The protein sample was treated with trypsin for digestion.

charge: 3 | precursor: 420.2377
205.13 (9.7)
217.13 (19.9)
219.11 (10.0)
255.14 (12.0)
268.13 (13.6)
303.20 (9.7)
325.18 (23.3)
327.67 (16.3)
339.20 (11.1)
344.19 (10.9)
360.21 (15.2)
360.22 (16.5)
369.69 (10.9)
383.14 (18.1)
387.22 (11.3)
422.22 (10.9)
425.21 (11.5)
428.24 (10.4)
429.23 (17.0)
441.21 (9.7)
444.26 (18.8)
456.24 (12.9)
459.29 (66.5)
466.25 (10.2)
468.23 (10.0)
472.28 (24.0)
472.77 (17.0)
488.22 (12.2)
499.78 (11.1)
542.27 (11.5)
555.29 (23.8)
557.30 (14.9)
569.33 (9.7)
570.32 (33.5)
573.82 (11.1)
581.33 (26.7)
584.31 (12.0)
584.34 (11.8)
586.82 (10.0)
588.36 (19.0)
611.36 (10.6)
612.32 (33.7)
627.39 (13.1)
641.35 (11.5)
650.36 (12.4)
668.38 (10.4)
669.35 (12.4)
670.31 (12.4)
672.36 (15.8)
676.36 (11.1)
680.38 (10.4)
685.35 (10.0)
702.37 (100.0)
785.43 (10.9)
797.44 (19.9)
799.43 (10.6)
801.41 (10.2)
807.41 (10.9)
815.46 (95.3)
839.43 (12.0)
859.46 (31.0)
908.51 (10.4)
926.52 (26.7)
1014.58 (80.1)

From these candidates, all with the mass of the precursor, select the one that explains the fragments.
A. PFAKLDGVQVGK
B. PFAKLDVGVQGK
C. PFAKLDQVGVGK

C = PFAKLDQVGVGK. b and y ions matched to peaks: 8 for A, 7 for B and 10 for C.

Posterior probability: 99%
Explained peaks: 303.20: y3, 360.22: y4, 444.26: b4, 456.24: internal-LDQV, 459.29: y5, 472.28: y9²⁺, 570.32: y6-NH3, 581.33: y11²⁺, 672.36: b6, 685.35: y7-NH3, 702.37: y7, 797.44: y8-H2O, 815.46: y8, 926.52: y9-NH3, 1014.58: y10